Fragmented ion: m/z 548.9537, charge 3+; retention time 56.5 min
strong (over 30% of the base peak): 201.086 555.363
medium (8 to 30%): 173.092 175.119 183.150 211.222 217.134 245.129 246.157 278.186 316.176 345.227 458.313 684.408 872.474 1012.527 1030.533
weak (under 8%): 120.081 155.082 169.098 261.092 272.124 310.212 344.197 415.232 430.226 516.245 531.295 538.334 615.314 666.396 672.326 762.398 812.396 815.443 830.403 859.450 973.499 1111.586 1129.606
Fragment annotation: 175.119: y1+, 246.157: y2+, 345.227: y3+, 458.313: y4+, 555.363: y5+, 278.186: y5++, 684.408: y6+, 815.443: y7+, 872.474: y8+, 973.499: y9+, 1030.533: y10+, 1129.606: y11+, 201.086: b2+, 272.124: b3+, 516.245: b5+, 615.314: b6+, 672.326: b7+, 830.403: b9+, 538.334: y5-NH3+, 666.396: y6-H2O+, 1012.527: y10-H2O+, 1111.586: y11-H2O+, 812.396: b9-H2O+, 173.092: a2+, 169.098: AP internal, 217.134: PF-CO internal, 245.129: PF internal, 261.092: ME internal, 310.212: PIV internal, 344.197: PFV internal, 415.232: APFV internal, 120.081: imm F
Match: AEAPFVGTGMEPIVAR, probability 99%
Modifications: none | Formula: C73H117N19O22S | Calculated monoisotopic mass: 1643.8341 Da | Explained intensity: 87% | Cleavages seen: 13 of 15 | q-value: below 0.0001 | Organism: Brucella abortus | Observed mass: 1643.839 Da

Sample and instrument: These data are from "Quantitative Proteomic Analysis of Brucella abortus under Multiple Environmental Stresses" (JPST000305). The sample was sourced from Brucella abortus. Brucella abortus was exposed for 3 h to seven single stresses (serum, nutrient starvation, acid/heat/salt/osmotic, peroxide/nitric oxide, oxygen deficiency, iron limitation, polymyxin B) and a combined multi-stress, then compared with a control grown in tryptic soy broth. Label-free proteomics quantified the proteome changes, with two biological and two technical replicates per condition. Sample conditions: strain: 104-M; material: cells. The enzyme used for digestion was trypsin. Data were collected on Q Exactive.